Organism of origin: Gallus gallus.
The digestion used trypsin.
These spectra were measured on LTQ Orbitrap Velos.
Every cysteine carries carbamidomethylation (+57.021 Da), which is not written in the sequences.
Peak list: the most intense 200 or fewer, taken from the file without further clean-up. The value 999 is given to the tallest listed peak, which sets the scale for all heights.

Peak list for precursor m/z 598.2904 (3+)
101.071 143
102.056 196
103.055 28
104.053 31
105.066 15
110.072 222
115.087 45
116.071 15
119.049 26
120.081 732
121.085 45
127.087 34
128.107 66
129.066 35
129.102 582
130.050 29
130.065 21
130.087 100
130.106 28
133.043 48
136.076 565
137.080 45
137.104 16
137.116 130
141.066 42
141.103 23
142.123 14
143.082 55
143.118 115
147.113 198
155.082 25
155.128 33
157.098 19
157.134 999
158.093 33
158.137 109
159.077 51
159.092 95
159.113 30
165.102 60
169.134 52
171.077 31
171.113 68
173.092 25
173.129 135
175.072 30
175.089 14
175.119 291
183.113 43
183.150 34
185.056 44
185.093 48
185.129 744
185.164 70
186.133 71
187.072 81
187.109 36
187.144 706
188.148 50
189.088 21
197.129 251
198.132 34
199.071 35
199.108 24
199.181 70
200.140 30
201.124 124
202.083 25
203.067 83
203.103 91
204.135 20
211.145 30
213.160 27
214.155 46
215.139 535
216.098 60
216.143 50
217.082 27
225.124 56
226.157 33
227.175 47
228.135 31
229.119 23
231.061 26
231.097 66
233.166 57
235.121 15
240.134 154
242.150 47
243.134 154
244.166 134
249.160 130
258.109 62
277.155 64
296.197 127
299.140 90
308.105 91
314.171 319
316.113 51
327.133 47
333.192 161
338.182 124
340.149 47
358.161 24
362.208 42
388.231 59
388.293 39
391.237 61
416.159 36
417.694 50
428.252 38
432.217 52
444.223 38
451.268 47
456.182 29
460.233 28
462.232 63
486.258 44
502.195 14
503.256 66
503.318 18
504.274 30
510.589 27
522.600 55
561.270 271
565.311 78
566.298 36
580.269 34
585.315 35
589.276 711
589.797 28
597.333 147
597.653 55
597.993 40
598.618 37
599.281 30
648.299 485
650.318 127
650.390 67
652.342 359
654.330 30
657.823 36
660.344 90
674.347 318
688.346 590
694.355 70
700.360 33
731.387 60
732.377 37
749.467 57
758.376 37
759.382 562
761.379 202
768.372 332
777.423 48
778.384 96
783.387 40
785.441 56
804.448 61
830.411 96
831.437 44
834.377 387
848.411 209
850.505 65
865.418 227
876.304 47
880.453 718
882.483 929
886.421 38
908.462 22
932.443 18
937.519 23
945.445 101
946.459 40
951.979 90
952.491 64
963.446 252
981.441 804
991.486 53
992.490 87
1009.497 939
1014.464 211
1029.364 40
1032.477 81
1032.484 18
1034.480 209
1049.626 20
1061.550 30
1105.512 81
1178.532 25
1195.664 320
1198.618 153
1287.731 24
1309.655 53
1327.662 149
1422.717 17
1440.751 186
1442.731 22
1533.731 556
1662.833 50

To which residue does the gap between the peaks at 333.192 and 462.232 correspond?
The gap is 129.040, which matches glutamate (E), residue mass 129.043.

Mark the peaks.
147.113: y1
333.192: y2
462.232: y3
648.299: y5
761.379: y6
848.411: y7
963.446: y8
1034.480: y9
1105.512: y10
460.233: b4
589.276: b5
688.346: b6
759.382: b7
830.411: b8
945.445: b9
1032.477: b10
129.102: y1-H2O
130.087: y1-NH3
444.223: y3-H2O
1014.464: b10-H2O
731.387: a7
242.150: internal-VAA
258.109: internal-AAD
316.113: internal-GEE
502.195: internal-GEEW
102.056: imm. E
104.053: imm. M
159.092: imm. W

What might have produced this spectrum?
RMATEVAADSLGEEWK
Certainty: high
Close rivals: none

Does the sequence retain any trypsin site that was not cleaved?
Total missed: 1 (after R1).

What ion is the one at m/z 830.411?
The ion b8 gives the peak at m/z 830.411; it corresponds to the first 8 residues (RMATEVAA), charge 1+.

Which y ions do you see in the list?
y1, y2, y3, y5, y6, y7, y8, y9 and y10.